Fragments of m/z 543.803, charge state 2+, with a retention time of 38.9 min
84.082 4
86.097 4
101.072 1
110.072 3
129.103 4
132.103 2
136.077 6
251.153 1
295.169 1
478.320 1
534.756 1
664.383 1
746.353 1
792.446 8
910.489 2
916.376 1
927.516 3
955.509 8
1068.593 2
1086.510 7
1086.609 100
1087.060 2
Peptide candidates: {"KVLHGEQYL": 0.99}
Molecular formula: C50H79N13O14
Monoisotopic mass: 1085.5869 Da
Share of listed intensity explained: 88%
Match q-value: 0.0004
Species: Homo sapiens
Measured neutral mass: 1085.591 Da
Fragment assignments:
mz,ion
1086.609,precursor
792.446,b7
955.509,b8
136.077,imm Y
84.082,imm K-NH3
86.097,imm L/I
927.516,a8
110.072,imm H
132.103,y1
295.169,y2
478.320,b4
664.383,b6
746.353,y6
101.072,imm Q

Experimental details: The sample under study is from Homo sapiens. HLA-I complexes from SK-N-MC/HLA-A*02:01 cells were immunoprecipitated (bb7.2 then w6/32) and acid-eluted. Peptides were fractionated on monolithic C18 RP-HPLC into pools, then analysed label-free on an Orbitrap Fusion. Sample details: run type: fraction series; strain: SK-N-MC expressing HLA-A*02:01; material: cells; health: Ewing sarcoma; treatment: untreated; extract: HLA class I peptides (bb7.2 immunoprecipitation); fraction: 6. No protease step here; the peptides were measured undigested. Acquired on Orbitrap Fusion.